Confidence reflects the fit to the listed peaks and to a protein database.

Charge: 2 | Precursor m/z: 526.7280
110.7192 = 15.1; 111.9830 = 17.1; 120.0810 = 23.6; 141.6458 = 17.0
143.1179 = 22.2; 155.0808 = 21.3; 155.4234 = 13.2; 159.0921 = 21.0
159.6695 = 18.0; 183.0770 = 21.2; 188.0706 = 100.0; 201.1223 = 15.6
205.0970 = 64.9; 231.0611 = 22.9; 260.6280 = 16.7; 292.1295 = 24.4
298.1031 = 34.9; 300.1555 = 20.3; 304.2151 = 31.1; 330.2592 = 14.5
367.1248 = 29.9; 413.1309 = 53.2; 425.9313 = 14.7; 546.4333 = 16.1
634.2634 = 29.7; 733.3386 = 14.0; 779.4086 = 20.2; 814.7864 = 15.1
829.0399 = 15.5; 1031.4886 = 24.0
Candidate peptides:
  FGSPADSWW - 40%
  something else - 60%
Matched peaks: {"F immonium": 120.08, "W immonium": 159.09, "b2": 205.10, "b3": 292.13}

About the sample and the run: Organism(s): Homo sapiens. The sample: material: brain microvessels; extract: tryptic peptides (FASP). The digest was prepared with trypsin. Spectra were recorded on Q Exactive HF using HCD fragmentation.